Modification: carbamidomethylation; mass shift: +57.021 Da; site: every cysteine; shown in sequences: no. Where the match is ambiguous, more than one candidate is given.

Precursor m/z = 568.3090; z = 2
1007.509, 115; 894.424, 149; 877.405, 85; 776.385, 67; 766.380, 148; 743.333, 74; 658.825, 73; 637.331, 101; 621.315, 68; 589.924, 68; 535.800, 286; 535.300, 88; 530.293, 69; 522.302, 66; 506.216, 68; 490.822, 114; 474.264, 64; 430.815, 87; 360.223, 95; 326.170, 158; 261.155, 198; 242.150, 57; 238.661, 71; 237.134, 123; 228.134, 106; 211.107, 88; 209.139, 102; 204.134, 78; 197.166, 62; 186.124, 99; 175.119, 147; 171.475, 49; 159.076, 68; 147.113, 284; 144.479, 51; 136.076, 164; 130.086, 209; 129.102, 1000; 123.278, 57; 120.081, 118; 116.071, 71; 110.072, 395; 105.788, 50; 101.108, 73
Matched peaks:
- y1+ +K, 147.113
- y2+ +G, 204.134
- y3+ +G, 261.155
- y4+ +V, 360.223
- y5+ +N, 474.264
- y6+ +Y, 637.331
- y7+ +E, 766.380
- y8+ +Q, 894.424
- y9+ +L, 1007.509
- b6+, 776.385
- y1-H2O+, 129.102
- y1-NH3+, 130.086
- y2-H2O+, 186.124
- y8-NH3+, 877.405
- a1+, 101.108
- Imm-Y, 136.076
Peptide call: KLQEYNVGGK [near certain]
Elemental formula: C50H82N14O16
Theoretical neutral mass: 1134.6033 Da
Share of listed intensity explained: 51%
Backbone bonds with an ion: 9 of 9
Protein: Large proline-rich protein BAG6 (BAG6, P46379)
Organism: Homo sapiens
Measured neutral mass: 1134.603 Da
Stretches of unproven order: none

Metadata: The biological material was derived from Homo sapiens. Sample conditions: strain: VCaP; material: prostate cancer cell line. The digesting enzyme was trypsin. Fragmentation by HCD; spectra measured on Q Exactive Plus.